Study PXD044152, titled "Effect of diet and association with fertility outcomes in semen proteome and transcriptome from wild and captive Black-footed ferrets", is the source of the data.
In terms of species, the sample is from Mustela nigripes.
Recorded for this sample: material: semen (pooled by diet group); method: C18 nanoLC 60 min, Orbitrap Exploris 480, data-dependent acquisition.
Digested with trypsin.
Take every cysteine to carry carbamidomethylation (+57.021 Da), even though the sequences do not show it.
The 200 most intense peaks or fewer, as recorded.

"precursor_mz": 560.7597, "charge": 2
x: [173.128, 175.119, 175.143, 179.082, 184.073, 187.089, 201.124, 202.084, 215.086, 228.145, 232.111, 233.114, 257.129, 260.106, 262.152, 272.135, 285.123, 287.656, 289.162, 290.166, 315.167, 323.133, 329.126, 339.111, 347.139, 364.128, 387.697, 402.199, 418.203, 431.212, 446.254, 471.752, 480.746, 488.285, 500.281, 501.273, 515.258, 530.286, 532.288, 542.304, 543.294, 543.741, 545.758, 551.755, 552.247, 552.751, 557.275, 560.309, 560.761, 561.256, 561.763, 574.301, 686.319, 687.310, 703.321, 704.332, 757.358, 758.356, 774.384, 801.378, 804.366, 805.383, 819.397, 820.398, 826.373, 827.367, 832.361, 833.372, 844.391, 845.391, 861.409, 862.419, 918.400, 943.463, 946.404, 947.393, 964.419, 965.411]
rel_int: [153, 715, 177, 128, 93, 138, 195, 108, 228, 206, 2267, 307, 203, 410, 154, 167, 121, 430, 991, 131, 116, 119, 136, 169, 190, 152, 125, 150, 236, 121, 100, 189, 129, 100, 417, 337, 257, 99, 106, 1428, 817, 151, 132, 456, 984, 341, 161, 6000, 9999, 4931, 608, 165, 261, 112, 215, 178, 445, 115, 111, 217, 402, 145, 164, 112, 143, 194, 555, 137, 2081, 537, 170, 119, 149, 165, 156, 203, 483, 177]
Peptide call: CVSAERENR, 99%
Formula: C42H73N17O17S; Calculated mass: 1119.5091 Da; Backbone bonds with an ion: 7 of 8; Protein: Outer dense fiber protein 1 (ODF1, M3YUL5); Location: 148-156; Precursor neutral mass: 1119.505 Da
Marked peaks:
mz,ion
175.12,y1
232.11,a2
233.11,a2 M+1
260.11,b2
272.14,y2-NH3
287.66,y4++
289.16,y2
290.17,y2 M+1
329.13,b3-H2O
347.14,b3
387.70,y6++
418.20,y3
431.21,y7++
480.75,y8++
551.76,precursor-H2O++
552.25,precursor-NH3++
552.75,precursor-NH3++ M+1
557.28,y4-NH3
560.76,precursor++
574.30,y4
686.32,y5-NH3
703.32,b6
757.36,y6-NH3
758.36,y6-NH3 M+1
774.38,y6
804.37,a7
832.36,b7
833.37,b7 M+1
844.39,y7-NH3
845.39,y7-NH3 M+1
861.41,y7
862.42,y7 M+1
943.46,y8-NH3
946.40,b8